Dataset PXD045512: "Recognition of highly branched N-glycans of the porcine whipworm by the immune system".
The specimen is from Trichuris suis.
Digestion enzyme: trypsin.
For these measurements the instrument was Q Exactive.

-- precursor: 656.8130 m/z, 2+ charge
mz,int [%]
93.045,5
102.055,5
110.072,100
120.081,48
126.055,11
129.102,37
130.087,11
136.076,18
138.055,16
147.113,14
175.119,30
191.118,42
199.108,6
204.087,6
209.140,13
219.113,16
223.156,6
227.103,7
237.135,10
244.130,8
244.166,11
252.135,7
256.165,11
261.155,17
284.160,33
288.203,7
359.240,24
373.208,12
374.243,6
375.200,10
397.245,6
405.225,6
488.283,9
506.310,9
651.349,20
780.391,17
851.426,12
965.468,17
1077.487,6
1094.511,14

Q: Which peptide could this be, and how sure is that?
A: AFENAEYLAER (prob. 99%)

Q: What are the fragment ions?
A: 102.055 immonium E; 120.081 immonium F; 136.076 immonium Y; 175.119 y_1; 191.118 a_2; 219.113 b_2; 375.200 y_3; 488.283 y_4; 651.349 y_5; 780.391 y_6; 851.426 y_7; 965.468 y_8; 1077.487 y_9-NH3; 1094.511 y_9

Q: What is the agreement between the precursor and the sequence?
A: Referenced to the computed m/z of 656.8120, the error is +1.5 ppm.

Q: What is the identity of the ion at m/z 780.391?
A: The ion y_6 gives the peak at m/z 780.391; it corresponds to the last 6 residues (EYLAER), charge 1+.

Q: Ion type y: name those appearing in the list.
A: y1, y3, y4, y5, y6, y7, y8 and y9.